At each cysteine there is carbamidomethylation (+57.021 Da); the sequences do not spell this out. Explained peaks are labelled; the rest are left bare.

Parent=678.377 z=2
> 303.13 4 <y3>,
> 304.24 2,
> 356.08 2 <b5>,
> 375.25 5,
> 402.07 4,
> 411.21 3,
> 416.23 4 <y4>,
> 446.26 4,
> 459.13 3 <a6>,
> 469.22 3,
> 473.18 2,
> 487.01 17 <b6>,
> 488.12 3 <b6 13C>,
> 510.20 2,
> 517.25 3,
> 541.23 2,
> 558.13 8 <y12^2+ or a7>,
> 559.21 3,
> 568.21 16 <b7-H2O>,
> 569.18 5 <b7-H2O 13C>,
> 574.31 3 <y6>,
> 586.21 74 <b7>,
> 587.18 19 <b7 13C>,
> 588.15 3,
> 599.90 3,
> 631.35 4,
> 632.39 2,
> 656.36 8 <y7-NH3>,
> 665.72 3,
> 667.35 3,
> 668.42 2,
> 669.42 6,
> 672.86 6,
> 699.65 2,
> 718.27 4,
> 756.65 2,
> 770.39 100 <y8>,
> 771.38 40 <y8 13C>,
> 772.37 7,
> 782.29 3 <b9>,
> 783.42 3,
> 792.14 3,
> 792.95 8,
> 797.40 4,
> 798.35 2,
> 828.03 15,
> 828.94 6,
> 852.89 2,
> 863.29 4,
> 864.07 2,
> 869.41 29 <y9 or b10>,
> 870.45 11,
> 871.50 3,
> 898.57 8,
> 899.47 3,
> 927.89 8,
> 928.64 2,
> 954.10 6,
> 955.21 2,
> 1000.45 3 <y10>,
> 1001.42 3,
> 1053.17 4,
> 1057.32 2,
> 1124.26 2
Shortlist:
  ALGGGMVPVSAIAGR	very high
Elemental formula: C58H102N18O17S
Calculated mass: 1354.7391 Da
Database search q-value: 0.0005
Precursor neutral mass: 1354.739 Da
Order not fixed by the main ion series: A1-G5, P8-V9, S10-A11, A13-R15

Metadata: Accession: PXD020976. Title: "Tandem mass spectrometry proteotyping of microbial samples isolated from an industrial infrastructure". Digestion: trypsin. For these measurements the instrument was LTQ Orbitrap. Low-resolution MS/MS; allow 0.5 m/z on fragment masses.